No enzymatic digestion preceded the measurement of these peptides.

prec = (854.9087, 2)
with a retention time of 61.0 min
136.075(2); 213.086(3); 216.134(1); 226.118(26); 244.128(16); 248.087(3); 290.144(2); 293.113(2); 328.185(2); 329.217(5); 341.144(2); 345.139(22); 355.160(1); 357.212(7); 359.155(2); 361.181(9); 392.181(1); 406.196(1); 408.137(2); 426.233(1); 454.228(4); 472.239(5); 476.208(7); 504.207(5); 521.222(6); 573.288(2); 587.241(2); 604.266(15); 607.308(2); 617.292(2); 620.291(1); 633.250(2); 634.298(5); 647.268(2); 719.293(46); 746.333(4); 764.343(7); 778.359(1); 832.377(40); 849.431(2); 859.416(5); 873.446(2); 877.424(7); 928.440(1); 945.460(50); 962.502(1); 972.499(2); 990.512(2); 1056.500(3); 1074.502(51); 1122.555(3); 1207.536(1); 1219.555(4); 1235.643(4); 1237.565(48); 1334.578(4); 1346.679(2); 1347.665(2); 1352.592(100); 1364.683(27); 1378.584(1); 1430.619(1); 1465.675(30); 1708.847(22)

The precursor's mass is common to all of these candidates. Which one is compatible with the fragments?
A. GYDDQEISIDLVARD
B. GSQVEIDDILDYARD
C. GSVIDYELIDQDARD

The answer is C.

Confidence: almost certain, 99%
Annotated peaks: 136.075 is imm. Y, 216.134 is a3, 226.118 is b3-H2O, 244.128 is b3, 290.144 is y2, 293.113 is internal-YE, 328.185 is internal-VID, 329.217 is a4, 357.212 is b4, 361.181 is y3, 392.181 is internal-IDY, 406.196 is internal-YEL, 408.137 is internal-DYE, 454.228 is b5-H2O, 472.239 is b5, 476.208 is y4, 521.222 is internal-IDYE, 587.241 is y5-NH3, 604.266 is y5, 617.292 is b6-H2O, 719.293 is y6, 746.333 is b7-H2O, 764.343 is b7, 832.377 is y7, 849.431 is a8, 859.416 is b8-H2O, 877.424 is b8, 928.440 is y8-NH3, 945.460 is y8, 972.499 is b9-H2O, 990.512 is b9, 1056.500 is y9-H2O, 1074.502 is y9, 1219.555 is y10-H2O, 1237.565 is y10, 1334.578 is y11-H2O, 1352.592 is y11, 1465.675 is y12
Looks chimeric with: FSSGLKGMSLNLEPDN [z=2] - 248.087 is y2, 345.139 is y3, 1122.555 is b11, 1235.643 is b12, 1364.683 is b13